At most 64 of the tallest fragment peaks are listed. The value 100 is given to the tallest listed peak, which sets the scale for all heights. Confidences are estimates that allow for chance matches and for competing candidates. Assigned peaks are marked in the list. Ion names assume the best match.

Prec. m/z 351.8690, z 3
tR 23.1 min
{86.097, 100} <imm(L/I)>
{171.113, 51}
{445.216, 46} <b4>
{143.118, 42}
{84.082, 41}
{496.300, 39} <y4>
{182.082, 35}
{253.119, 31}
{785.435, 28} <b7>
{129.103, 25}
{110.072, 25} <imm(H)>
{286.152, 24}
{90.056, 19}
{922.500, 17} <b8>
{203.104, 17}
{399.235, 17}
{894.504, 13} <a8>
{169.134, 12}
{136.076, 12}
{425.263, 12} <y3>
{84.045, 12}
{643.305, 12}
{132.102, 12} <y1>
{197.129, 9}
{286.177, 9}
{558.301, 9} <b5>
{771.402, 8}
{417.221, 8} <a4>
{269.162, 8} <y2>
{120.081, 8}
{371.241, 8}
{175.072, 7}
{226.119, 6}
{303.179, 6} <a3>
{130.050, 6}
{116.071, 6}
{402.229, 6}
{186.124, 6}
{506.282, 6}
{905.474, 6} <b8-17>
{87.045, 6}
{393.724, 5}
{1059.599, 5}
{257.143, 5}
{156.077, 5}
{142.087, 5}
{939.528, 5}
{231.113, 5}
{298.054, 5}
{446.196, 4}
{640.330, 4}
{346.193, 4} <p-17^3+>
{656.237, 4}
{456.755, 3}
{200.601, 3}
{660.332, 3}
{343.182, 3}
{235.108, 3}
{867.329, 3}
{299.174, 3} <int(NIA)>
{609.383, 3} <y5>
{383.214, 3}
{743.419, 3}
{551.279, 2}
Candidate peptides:
- SRSNIARHL, 0.99
Modified residues: none | Calculated mass: 1052.5839 Da | Matched intensity: 40% | Cleavages seen: 5 of 8 | From protein: Immunoglobulin superfamily member 6 (IGSF6, O95976) | Organism: Homo sapiens | Measured neutral mass: 1052.585 Da | Order not shown by the fragments: S1-N4

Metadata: Taxonomy: Homo sapiens. The experiment did not involve protease digestion of the sample. Instrument of acquisition: Q Exactive HF.